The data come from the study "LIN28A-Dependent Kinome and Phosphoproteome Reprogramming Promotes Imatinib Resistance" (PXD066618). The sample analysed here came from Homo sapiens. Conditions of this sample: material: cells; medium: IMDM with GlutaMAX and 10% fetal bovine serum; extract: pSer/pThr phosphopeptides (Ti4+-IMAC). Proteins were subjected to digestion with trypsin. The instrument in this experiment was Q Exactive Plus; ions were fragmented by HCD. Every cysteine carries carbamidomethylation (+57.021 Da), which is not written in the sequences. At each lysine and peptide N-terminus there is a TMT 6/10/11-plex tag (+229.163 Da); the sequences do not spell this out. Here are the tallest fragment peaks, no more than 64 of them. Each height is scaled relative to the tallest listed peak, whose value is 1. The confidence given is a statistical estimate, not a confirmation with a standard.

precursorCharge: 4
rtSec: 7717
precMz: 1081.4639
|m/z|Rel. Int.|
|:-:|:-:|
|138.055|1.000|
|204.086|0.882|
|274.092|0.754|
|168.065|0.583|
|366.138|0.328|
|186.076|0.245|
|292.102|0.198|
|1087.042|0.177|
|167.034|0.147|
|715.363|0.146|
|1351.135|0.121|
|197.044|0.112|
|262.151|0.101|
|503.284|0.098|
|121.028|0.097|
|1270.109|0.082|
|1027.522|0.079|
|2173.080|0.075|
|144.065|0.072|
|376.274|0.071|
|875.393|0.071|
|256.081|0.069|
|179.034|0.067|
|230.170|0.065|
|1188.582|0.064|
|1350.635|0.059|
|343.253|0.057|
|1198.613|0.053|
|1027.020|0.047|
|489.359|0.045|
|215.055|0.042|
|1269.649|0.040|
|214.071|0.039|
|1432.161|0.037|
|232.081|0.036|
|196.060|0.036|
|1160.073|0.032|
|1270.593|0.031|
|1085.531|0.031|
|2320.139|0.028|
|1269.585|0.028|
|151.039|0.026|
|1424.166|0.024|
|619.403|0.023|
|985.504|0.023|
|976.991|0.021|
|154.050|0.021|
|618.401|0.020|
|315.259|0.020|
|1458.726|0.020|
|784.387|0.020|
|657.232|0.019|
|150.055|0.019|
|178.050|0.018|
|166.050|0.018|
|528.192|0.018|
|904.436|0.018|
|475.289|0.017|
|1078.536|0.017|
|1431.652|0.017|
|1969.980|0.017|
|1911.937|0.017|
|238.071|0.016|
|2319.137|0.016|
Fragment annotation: 138.055 HexNAc fragment, 204.086 HexNAc, 274.092 NeuAc-H2O, 168.065 HexNAc-2H2O, 366.138 HexHexNAc, 186.076 HexNAc-H2O, 292.102 NeuAc, 1087.042 Y1^2, 715.363 b4, 1351.135 Y4^2 M+1, 262.151 y2, 503.284 b2, 2173.080 Y1, 144.065 HexNAc fragment, 875.393 b5, 230.170 tag ion, 1188.582 Y2^2, 1350.635 Y4^2, 343.253 b1, 1198.613 b8, 1269.649 b9, 1432.161 Y5^2 M+1, 1160.073 Y1+Fuc^2, 1085.531 b7, 2320.139 Y1+Fuc M+1, 985.504 Y0^2, 315.259 a1, 657.232 HexHexNAcNeuAc, 528.192 Hex2HexNAc, 475.289 a2, 1431.652 Y5^2, 2319.137 Y1+Fuc
What it could be:
1. LCPDCPLLAPLN[+2350.8304]DSR selected as M+2, probability 90%
Mods: an N-glycan of composition HexNAc4Hex5Fuc1NeuAc2 on N12
Chemical formula: C171[13C]4H287N28[15N]O91S2
Monoisotopic mass: 4319.8268 Da
Share of listed intensity explained: 80%
Backbone bonds with an ion: 8 of 14
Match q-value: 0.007
Protein match: Alpha-2-HS-glycoprotein (AHSG, P12763)
Location: 145-159
Species: Bos taurus
Residues whose order the peaks leave open: P3-D4, P6-L7, P10-D13, S14-R15